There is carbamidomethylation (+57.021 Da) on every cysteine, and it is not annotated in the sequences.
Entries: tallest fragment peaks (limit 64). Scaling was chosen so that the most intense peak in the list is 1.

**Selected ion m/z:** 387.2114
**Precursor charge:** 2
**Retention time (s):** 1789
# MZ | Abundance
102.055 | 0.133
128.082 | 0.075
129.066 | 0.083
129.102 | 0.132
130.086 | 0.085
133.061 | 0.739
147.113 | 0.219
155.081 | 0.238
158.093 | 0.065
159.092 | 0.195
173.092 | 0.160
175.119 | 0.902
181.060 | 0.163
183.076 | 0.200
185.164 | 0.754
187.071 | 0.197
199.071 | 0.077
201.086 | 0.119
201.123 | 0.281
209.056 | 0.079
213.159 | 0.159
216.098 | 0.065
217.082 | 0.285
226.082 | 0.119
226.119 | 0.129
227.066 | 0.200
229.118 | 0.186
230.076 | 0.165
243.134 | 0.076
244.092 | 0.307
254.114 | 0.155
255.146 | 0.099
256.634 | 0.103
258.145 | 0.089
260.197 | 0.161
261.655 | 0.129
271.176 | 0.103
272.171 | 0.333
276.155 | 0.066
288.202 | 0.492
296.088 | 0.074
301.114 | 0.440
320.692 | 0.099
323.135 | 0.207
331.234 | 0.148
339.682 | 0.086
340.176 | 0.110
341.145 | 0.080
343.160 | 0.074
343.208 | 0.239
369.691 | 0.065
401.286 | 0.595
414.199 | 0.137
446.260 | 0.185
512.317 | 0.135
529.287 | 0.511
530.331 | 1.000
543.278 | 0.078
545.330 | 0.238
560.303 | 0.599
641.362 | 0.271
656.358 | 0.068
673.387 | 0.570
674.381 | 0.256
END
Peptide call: AGDEILR
Chance of being right: 40%
Alternative assignments: AGEDILR - 35%
Observed mass: 772.408 Da
Labelled peaks for the first candidate:
102.055	immonium E
129.066	b2
158.093	y1-NH3
175.119	y1
216.098	a3
226.082	b3-H2O
244.092	b3
271.176	y2-NH3
288.202	y2
401.286	y3
512.317	y4-H2O
530.331	y4

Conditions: Species sampled: Marchantia polymorpha. The sample: run type: fraction series; material: thallus with rhizoids; pooled conditions: Tak-1, Tak-2, Mpfer-1, Mpmri-1; extract: strong cation exchange fractionation; fraction: SCX fraction 5. Proteins were subjected to digestion with trypsin. Which instrument and fragmentation? Q Exactive Plus and HCD.